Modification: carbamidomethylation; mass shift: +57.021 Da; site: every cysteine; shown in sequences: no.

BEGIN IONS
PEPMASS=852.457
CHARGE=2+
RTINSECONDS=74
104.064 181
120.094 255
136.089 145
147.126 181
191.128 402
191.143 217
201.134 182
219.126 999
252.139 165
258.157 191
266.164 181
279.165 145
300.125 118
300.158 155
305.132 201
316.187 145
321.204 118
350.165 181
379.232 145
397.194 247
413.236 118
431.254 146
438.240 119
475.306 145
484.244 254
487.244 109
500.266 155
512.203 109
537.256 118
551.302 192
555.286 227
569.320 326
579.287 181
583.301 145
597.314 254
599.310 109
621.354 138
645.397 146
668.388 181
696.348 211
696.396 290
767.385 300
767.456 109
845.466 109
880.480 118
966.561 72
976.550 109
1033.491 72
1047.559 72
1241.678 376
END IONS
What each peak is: 350.17 b3+, 475.31 y4+, 621.35 y12++, 645.40 y6+, 976.55 y9+, 1047.56 y10+, 1241.68 y12+
Proposed peptide: AFMLPPAMSLVALSQK
Certainty: 0.90
Chemical formula: C78H130N18O20S2 | Theoretical neutral mass: 1702.9150 Da | Matched intensity: 12% | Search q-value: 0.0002

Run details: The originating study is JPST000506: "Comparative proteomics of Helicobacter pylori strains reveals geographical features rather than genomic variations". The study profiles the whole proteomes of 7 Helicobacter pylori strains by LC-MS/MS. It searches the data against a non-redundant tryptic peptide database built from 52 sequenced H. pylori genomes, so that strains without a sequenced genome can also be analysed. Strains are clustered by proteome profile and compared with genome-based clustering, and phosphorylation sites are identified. Protein digestion was performed with trypsin.